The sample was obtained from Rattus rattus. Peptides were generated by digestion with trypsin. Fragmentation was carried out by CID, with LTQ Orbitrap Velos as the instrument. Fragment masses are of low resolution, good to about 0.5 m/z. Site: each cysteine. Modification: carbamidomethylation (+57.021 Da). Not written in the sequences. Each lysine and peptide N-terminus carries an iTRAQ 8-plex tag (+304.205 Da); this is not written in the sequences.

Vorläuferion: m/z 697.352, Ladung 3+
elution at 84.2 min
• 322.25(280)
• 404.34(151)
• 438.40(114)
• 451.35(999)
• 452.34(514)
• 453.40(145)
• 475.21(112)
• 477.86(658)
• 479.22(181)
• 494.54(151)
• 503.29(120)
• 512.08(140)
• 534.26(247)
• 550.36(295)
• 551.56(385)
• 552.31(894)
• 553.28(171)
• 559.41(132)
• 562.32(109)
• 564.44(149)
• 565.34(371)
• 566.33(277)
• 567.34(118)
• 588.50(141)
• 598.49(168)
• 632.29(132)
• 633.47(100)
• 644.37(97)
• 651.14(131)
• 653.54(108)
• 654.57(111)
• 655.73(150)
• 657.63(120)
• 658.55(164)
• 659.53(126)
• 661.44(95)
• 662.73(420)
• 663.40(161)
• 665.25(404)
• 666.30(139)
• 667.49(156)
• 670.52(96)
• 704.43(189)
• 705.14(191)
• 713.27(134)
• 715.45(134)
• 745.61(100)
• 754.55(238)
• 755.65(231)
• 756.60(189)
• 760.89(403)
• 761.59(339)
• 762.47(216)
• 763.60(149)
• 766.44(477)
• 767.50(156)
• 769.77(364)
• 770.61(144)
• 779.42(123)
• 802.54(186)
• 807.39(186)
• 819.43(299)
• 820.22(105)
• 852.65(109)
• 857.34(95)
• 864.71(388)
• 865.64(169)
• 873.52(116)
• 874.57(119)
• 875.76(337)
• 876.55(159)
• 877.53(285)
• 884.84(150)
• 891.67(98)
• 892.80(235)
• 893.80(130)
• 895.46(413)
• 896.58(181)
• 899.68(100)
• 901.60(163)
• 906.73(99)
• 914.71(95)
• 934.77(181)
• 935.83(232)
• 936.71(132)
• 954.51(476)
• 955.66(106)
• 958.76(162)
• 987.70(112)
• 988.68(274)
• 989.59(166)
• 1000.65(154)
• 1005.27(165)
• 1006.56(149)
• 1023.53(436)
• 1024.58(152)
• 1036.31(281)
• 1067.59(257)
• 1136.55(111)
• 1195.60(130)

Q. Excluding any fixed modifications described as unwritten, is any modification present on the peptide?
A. Yes, it is modified: oxidation on M5.

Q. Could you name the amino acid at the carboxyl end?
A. The residue is arginine (R).

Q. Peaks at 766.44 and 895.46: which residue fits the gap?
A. Subtraction gives 129.02, which matches the residue mass of glutamate (E) (129.04).

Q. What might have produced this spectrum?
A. {"FIQNM[Oxidation]IQETLDDFR": 0.99}

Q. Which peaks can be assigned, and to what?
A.
322.25  y2
552.31  y4
665.25  y5
766.44  y6
895.46  y7
1023.53  y8
1136.55  y9
565.34  b2
954.51  b5
1067.59  b6
1195.60  b7
598.49  b7++
662.73  b8++
769.77  b10++
958.76  b13++
760.89  b10-H2O++
553.28  y4 13C
666.30  y5 13C
767.50  y6 13C
896.58  y7 13C
955.66  b5 13C
1024.58  y8 13C

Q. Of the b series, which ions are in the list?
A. b2, b5, b6, b7, b8, b10 and b13.

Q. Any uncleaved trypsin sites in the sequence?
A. No, none.

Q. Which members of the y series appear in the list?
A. y2, y4, y5, y6, y7, y8 and y9.